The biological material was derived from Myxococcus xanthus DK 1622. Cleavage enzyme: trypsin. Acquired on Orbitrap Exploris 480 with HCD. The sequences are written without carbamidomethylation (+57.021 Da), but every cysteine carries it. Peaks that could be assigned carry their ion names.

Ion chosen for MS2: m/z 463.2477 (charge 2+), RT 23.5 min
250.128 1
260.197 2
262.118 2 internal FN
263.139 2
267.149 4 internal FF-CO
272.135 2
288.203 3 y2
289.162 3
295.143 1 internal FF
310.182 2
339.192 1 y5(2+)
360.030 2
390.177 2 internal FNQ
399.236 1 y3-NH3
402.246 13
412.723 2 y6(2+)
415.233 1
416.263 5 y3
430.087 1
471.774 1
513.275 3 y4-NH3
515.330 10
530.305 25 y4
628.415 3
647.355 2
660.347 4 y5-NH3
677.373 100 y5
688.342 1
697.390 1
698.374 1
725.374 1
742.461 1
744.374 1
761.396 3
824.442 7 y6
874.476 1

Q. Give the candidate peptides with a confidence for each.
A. TFFNQLR - 99%
Probably mixed in: YKQGGINLLINR (3+), giving 289.162 (y2) | 402.246 (y3) | 515.330 (y4) | 628.415 (y5) | 647.355 (b6) | 742.461 (y6) | 761.396 (b7) | 874.476 (b8)